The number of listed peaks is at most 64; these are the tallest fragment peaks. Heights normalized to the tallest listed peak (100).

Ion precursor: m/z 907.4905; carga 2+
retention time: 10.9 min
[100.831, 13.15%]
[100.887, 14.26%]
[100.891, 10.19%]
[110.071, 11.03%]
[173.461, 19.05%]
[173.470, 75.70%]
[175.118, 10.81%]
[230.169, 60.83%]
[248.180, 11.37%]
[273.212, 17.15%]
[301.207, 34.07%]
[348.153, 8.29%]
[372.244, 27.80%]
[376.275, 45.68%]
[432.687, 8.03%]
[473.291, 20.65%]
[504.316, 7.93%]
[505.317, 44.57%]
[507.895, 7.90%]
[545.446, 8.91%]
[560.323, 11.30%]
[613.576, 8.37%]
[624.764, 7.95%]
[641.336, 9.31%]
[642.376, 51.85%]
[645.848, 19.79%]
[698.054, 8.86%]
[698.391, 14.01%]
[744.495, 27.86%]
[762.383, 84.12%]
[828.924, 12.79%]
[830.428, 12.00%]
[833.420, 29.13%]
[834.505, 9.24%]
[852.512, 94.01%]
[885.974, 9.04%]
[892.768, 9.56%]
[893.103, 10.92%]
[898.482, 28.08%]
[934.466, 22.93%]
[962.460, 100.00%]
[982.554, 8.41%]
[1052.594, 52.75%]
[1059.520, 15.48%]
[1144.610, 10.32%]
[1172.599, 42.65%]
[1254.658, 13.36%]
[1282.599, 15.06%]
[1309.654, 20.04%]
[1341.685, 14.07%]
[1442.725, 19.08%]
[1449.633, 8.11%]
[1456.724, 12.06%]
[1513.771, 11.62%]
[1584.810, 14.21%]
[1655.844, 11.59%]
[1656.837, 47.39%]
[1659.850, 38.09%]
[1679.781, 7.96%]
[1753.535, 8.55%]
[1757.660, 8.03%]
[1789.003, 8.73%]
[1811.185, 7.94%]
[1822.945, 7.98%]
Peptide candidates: {"[+229.1629]-AATSSDAEPLHEK[+229.1629]": "firm"}
Molecular formula: C72[13C]8H130N18[15N]2O27
Calculated monoisotopic mass: 1812.9623 Da
Precursor mass error: +2.3 ppm
Matched intensity: 62%
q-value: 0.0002
From protein: Terpene cyclase/mutase family member (CTHT_0027770, G0S783)
Protein positions: 8-20
Protein's organism: Chaetomium thermophilum
Order not shown by the fragments: S5-D6
What each peak is:
- 110.071: imm H
- 230.169: cleaved tag
- 273.212: a1
- 301.207: b1
- 372.244: b2
- 376.275: y1
- 473.291: b3
- 505.317: y2
- 560.323: b4
- 642.376: y3
- 762.383: b6
- 833.420: b7
- 834.505: y5-H2O
- 852.512: y5
- 898.482: precursor-H2O^2
- 934.466: a8
- 962.460: b8
- 1052.594: y7
- 1059.520: b9
- 1144.610: a10
- 1172.599: b10
- 1254.658: y9
- 1309.654: b11
- 1341.685: y10
- 1442.725: y11
- 1513.771: y12

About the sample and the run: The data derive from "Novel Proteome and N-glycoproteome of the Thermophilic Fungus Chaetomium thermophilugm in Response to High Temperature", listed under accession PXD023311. The sample was prepared from Thermochaetoides thermophila. Experimental condition: strain: CGMCC 3.17990; material: mycelium; medium: CCM medium; time: 3 days growth; temperature: 30, 50 and 55 °C mixed in one TMT set; fraction: 3. Proteolysis: trypsin. Mass spectrometer Q Exactive Plus, fragmentation HCD.